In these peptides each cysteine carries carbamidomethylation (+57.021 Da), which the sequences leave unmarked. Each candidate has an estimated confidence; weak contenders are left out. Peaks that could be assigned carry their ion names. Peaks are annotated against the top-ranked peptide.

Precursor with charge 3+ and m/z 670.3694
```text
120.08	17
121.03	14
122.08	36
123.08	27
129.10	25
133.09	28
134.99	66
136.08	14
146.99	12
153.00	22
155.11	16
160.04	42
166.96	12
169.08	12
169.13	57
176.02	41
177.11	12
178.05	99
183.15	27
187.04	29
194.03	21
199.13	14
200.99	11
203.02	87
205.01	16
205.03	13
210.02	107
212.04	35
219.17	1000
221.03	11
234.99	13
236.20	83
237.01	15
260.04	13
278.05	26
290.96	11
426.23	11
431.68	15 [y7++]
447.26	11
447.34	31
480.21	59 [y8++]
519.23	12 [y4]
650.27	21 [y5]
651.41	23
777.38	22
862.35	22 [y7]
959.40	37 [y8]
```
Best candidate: LGSILLNILIPPDMPCSR - tentative

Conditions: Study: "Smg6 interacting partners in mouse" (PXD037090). Source species: Mus musculus. Sample conditions: material: testis lysate; treatment: immunoprecipitation with anti-SMG7. Proteolysis: trypsin. Tandem mass spectra were obtained on LTQ Orbitrap Elite by means of HCD fragmentation.